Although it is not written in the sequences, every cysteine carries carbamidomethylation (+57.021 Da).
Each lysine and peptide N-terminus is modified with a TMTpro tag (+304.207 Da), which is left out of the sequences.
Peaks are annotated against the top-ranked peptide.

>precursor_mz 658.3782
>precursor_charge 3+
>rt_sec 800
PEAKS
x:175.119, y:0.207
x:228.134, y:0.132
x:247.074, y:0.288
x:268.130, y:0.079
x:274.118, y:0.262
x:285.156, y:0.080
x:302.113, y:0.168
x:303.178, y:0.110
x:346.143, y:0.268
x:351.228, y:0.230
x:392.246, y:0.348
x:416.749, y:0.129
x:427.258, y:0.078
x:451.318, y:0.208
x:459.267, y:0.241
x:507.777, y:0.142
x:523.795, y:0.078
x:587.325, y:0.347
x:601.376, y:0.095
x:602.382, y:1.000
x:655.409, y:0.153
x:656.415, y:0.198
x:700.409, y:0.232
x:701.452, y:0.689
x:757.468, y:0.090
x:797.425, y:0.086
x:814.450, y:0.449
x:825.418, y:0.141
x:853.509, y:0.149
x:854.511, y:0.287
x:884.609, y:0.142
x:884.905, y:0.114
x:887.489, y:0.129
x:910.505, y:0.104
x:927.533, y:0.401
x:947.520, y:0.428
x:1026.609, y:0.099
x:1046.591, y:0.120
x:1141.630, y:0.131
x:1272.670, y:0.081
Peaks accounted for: 175.119 (y(1)); 303.178 (y(2)); 459.267 (y(4)); 587.325 (y(5)); 700.409 (y(6)); 814.450 (y(7)); 927.533 (y(8)); 1026.609 (y(9)); 1141.630 (y(10)); 1272.670 (y(11)); 392.246 (b(1)); 602.382 (b(3)); 701.452 (b(4)); 947.520 (b(6)); 1046.591 (b(7)); 797.425 (y(7)-NH3); 910.505 (y(8)-NH3); 228.134 (int. LN); 247.074 (int. MD); 285.156 (int. QGV); 346.143 (int. VMD)
Putative peptide: SPLVMDVLNIQGVQR
Est. probability: 99%
Bonds covered: 12 of 14 | Protein: Cytoplasmic dynein 1 heavy chain 1 (DYNC1H1, Q14204) | Protein positions: 1585-1599 | Organism: Homo sapiens | Neutral mass: 1972.113 Da | Stretches of unproven order: P2-L3, G12-V13

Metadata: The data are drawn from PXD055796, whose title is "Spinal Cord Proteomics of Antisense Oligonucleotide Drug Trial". Sample: Homo sapiens. The protein sample was treated with trypsin for digestion. The spectra come from Orbitrap Astral, and fragmentation was by HCD.